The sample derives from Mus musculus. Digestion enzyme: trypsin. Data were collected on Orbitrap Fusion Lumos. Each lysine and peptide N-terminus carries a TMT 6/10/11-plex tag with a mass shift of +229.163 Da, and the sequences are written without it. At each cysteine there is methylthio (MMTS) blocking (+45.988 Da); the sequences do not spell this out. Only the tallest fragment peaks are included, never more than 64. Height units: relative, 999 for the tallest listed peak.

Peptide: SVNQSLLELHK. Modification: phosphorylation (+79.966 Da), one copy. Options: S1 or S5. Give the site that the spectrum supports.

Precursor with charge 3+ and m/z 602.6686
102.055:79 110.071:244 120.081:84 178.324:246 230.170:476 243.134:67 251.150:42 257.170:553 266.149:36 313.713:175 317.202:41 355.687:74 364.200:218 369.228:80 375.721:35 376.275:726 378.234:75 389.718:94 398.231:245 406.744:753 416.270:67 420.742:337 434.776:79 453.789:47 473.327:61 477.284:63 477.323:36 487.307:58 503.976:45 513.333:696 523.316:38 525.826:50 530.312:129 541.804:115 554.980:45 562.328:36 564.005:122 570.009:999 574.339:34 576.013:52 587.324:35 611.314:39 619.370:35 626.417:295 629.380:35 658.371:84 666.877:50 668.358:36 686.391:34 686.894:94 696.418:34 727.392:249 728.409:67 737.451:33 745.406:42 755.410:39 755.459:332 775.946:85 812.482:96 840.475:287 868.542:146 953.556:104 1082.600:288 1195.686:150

ion(s): b2 at 416.270, b3 at 530.312 and b4 at 658.371 | fits: S5 | does not fit: S1. Assigned site S5: SVNQS[Phospho]LLELHK.

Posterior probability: 0.99
Peaks accounted for: imm E = 102.055, imm H = 110.071, cleaved tag = 230.170, int LE = 243.134, int LH = 251.150, y2++ = 257.170, y3++ = 313.713, b1 = 317.202, y4-H2O++ = 369.228, y1 = 376.275, y4++ = 378.234, b2 = 416.270, y5++ = 434.776, y2 = 513.333, y7-H3PO4++ = 525.826, b3 = 530.312, precursor-H3PO4+++ = 570.009, y3 = 626.417, b4 = 658.371, b10-H3PO4++ = 666.877, y10-H3PO4++ = 696.418, b5-H3PO4 = 727.392, y4-H2O = 737.451, y10++ = 745.406, y4 = 755.459, b6-H3PO4 = 840.475, y5 = 868.542, b7-H3PO4 = 953.556, b8-H3PO4 = 1082.600, b9-H3PO4 = 1195.686